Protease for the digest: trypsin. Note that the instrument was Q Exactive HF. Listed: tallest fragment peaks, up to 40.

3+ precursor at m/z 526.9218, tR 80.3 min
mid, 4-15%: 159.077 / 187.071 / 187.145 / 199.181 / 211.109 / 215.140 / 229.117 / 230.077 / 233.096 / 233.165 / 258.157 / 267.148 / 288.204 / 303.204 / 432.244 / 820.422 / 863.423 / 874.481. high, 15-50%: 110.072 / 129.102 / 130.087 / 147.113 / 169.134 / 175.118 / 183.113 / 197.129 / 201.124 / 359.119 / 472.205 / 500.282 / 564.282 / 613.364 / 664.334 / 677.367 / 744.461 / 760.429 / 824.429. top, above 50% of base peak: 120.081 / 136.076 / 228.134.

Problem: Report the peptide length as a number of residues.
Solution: 14 residues in total.

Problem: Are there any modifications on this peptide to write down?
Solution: No.

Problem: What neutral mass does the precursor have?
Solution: Result 1577.744 Da; calc: (m/z − 1.00728) × 3.

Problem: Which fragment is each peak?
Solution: 129.102: y1-H2O | 130.087: y1-NH3 | 147.113: y1 | 211.109: b2-NH3 | 228.134: b2 | 303.204: y3 | 359.119: int. NDE | 432.244: y4 | 472.205: b4 | 664.334: y6 | 863.423: y8

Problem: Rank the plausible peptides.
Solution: INDEIMAQTMEGVK
ID confidence: very high, 99%
Other candidates: none found